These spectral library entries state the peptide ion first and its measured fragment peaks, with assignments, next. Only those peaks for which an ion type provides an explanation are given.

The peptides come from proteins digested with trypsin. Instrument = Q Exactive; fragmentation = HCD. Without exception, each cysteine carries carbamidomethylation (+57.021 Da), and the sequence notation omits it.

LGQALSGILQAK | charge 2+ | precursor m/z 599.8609
(129.103,14)[y1-H2O] (130.086,6)[y1-NH3] (147.113,13)[y1] (171.113,9)[b2] (185.129,6)[internal-AL] (186.087,11)[internal-GQ]
(199.181,10)[internal-IL-CO] (200.103,4)[internal-QA] (218.150,15)[y2] (227.175,7)[internal-IL] (242.149,9)[internal-LQ] (257.125,17)[internal-GQA]
(258.145,9)[internal-LSG] (271.176,4)[a3] (299.172,45)[b3] (313.187,4)[internal-QAL] (328.198,8)[y3-H2O] (329.181,16)[y3-NH3]
(342.214,10)[a4] (346.209,16)[y3] (353.182,4)[b4-NH3] (370.210,25)[b4] (442.268,8)[y4-NH3] (459.292,30)[y4]
(505.804,23)[y10-H2O 2+] (552.319,7)[b6-H2O] (572.377,7)[y5] (629.402,38)[y6] (716.430,100)[y7] (829.514,67)[y8]
(900.551,62)[y9]
Conf.: 99%

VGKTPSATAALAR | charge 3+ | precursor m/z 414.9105
(129.102,25)[a2] (143.081,3)[internal-AA] (145.097,11)[internal-AT-CO] (155.081,3)[internal-AT-H2O] (157.097,4)[b2] (157.133,4)[internal-AL-CO]
(158.092,3)[y1-NH3] (173.092,10)[internal-AT] (175.119,22)[y1] (185.128,5)[internal-AL] (186.123,12)[internal-GK] (229.129,10)[y2-NH3]
(242.150,3)[b5 2+] (246.156,18)[y2] (256.130,3)[internal-PSA] (269.160,3)[internal-GKT-H2O] (287.171,5)[internal-GKT] (359.239,37)[y3]
(362.702,5)[b8-H2O 2+] (371.708,4)[b8 2+] (384.224,12)[internal-GKTP] (386.241,9)[b4] (398.221,5)[b9-H2O 2+] (408.907,3)[prec-H2O 3+]
(420.240,5)[y9-H2O 2+] (430.276,100)[y4] (470.764,4)[y10-H2O 2+] (501.313,68)[y5] (552.314,5)[b6-H2O] (563.323,11)[y12-H2O 2+]
(602.360,30)[y6] (623.349,11)[b7-H2O] (641.360,9)[b7] (673.399,5)[y7] (724.400,6)[b8-H2O] (742.414,9)[b8]
(839.474,14)[y9-H2O] (857.479,27)[y9]
Conf.: 99%

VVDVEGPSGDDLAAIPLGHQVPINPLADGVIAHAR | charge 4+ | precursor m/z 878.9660
(143.117,17)[internal-LG-CO] (171.112,20)[internal-LG] (171.149,34)[a2] (183.149,13)[internal-IP-CO] (187.108,30)[internal-VD-CO] (199.144,25)[b2]
(211.144,14)[internal-IP] (215.102,20)[internal-VD] (282.181,12)[internal-AIP] (314.170,90)[b3] (325.186,21)[internal-QVP] (344.144,19)[internal-DVE]
(385.246,21)[a4] (413.239,18)[b4] (443.214,26)[internal-VDVE] (454.253,21)[y4] (472.167,12)[internal-PSGDD] (533.283,18)[internal-PLGHQ]
(542.280,13)[b5] (560.317,32)[y11 2+] (567.334,26)[y5] (632.352,56)[internal-PLGHQV] (722.404,24)[y14 2+] (722.907,26)[y14 2+ M+1]
(723.425,57)[y7] (838.454,50)[y8] (840.418,13)[b9] (909.489,77)[y9] (991.193,15)[y30 3+] (1022.567,13)[y10]
(1038.081,100)[y20 2+] (1094.623,17)[y21 2+] (1095.121,26)[y21 2+ M+1] (1119.629,59)[y11] (1130.142,18)[y22 2+] (1165.672,26)[y23 2+]
(1233.666,21)[y12] (1443.809,76)[y14]
Conf.: 99%

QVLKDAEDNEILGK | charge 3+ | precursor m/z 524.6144
(129.103,69)[y1-H2O] (130.087,17)[y1-NH3] (147.113,24)[y1] (186.125,19)[y2-H2O] (200.140,22)[a2] (204.135,89)[y2]
(210.125,11)[b2-H2O] (242.187,11)[internal-LK] (244.094,7)[internal-NE] (284.162,28)[b5-NH3 2+] (317.219,72)[y3] (319.189,9)[b6-H2O 2+]
(323.209,15)[b3-H2O] (359.119,10)[internal-EDN] (383.710,7)[b7-H2O 2+] (430.304,35)[y4] (441.224,11)[b8-H2O 2+] (444.210,8)[internal-KDAE]
(518.613,100)[prec-H2O 3+] (541.334,9)[y5-H2O] (559.345,21)[y5] (562.768,22)[b10-H2O 2+] (563.262,12)[b10-NH3 2+] (567.317,27)[b5-NH3]
(607.801,7)[y11-NH3 2+] (616.311,14)[y11 2+] (619.309,8)[b11-H2O 2+] (638.350,28)[b6-NH3] (672.857,19)[y12 2+] (673.388,27)[y6]
(767.401,9)[b7-NH3] (771.384,9)[y7-NH3] (788.417,37)[y7] (882.429,24)[b8-NH3] (988.497,8)[y9] (996.465,9)[b9-NH3]
(1103.527,23)[y10] (1124.515,11)[b10-H2O] (1125.515,13)[b10-NH3]
Conf.: 99%

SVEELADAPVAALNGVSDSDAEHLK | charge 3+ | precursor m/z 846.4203
(129.102,12)[y1-H2O] (147.113,15)[y1] (159.113,86)[a2] (169.097,52)[b2-H2O] (169.134,12)[internal-PV-CO] (187.108,60)[b2]
(197.128,16)[internal-PV] (259.093,42)[internal-EE] (268.166,30)[internal-APV] (284.124,65)[internal-DAP] (316.151,39)[b3] (339.204,27)[internal-APVA]
(445.193,40)[b4] (597.331,37)[y5] (799.391,35)[y7] (853.432,36)[y17-NH3 2+] (861.939,67)[y17 2+] (862.438,78)[y17 2+ M+1]
(1001.452,100)[y9] (1100.529,14)[y10] (1157.544,82)[y11] (1271.584,76)[y12] (1384.677,64)[y13] (1455.716,45)[y14]
(1526.742,47)[y15] (1722.864,18)[y17]
Conf.: 99%